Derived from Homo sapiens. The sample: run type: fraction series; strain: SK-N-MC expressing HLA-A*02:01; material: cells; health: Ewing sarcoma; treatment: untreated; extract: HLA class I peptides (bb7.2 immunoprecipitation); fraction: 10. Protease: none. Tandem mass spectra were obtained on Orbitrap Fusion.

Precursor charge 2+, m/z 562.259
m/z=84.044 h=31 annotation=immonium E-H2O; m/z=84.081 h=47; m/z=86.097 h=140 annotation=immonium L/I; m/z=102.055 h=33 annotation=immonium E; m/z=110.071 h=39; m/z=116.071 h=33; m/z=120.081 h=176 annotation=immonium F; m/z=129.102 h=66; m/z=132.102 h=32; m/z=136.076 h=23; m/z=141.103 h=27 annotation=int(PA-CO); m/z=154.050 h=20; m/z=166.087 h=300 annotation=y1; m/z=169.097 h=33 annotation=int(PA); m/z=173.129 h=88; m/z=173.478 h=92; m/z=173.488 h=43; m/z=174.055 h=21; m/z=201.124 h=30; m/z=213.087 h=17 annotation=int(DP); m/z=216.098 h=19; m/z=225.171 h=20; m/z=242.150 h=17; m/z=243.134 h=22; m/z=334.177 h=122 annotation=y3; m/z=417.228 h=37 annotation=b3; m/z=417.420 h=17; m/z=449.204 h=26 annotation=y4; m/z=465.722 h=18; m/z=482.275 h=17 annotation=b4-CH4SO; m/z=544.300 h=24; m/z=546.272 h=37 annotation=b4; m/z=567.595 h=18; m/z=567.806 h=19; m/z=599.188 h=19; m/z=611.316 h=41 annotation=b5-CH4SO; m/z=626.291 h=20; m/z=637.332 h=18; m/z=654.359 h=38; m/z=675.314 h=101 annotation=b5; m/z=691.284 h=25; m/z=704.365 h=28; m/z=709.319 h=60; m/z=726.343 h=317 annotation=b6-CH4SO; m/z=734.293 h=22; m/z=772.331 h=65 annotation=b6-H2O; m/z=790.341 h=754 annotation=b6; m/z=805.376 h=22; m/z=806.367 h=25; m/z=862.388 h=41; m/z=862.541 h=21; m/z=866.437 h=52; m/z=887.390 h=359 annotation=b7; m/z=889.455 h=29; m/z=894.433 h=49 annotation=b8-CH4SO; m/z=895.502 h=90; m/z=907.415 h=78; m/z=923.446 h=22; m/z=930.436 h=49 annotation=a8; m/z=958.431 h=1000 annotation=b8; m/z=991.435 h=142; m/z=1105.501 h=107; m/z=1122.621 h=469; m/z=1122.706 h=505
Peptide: RLM(+15.99)EEDPAF
Chance of being right: 99%
Could also be: n/a
Mods: oxidation on M3 | Elemental formula: C48H74N12O17S | Monoisotopic mass: 1122.5016 Da | Explained intensity: 59% | Bond coverage: 6 of 8 | From protein: Kinesin-like protein KIF1C (KIF1C, O43896) | Position in protein: 926-934